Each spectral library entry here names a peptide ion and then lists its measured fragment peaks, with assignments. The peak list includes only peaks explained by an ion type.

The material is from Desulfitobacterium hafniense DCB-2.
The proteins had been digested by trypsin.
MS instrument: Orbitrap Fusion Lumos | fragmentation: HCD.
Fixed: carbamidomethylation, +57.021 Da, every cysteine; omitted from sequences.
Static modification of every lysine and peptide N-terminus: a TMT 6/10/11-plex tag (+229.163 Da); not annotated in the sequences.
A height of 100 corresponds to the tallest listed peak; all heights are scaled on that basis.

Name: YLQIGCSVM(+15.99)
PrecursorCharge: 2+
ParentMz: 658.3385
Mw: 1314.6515
peaks:
  133.044: 7  # imm. C(cam)
  166.055: 68  # y_1
  201.125: 7  # y_2-CH4SO
  230.172: 87  # tag ion
  265.124: 14  # y_2
  365.242: 13  # a_1
  393.237: 36  # b_1
  478.327: 10  # a_2
  506.322: 45  # b_2
  606.386: 17  # a_3
  634.381: 100  # b_3
  747.466: 18  # b_4
  804.488: 26  # b_5
  936.523: 13  # a_6
  964.517: 10  # b_6
  1023.556: 9  # a_7
  1033.540: 12  # b_7-H2O
  1051.552: 8  # b_7
ID confidence: 0.99